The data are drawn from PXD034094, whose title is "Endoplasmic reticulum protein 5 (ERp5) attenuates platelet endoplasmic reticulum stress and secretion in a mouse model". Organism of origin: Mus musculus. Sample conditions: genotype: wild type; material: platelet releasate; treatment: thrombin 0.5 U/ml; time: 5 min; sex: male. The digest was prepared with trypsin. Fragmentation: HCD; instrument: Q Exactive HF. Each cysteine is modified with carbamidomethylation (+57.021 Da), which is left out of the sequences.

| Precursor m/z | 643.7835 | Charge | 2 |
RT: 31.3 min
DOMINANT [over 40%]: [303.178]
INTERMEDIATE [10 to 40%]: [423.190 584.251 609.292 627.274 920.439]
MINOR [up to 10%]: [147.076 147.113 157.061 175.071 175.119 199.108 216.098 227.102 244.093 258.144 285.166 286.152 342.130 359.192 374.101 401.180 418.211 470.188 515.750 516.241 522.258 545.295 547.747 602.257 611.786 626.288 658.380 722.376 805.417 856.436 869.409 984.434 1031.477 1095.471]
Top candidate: SSQDM[Oxidation]LSVM[Oxidation]EK (very strong)
Error: -0.4 ppm
Matched intensity: 36%
Bond coverage: 8 of 10
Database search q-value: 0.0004
Source protein: Plasma protease C1 inhibitor (Serping1, P97290)
Protein's organism: Mus musculus
Precursor neutral mass: 1285.552 Da
Residues the ladder does not order: M9-E10
Annotation: a2 at 147.076; y1 at 147.113; b2-H2O at 157.061; b2 at 175.071; y2-H2O at 258.144; y3-CH4SO at 359.192; y3 at 423.190; y4 at 522.258; y5-CH4SO at 545.295; y9-H2O^2+ at 547.747; y5 at 609.292; precursor-CH4SO^2+ at 611.786; y6-CH4SO at 658.380; y6 at 722.376; y7-CH4SO at 805.417; y7 at 869.409; y8-CH4SO at 920.439; y8 at 984.434; y9-NH3 at 1095.471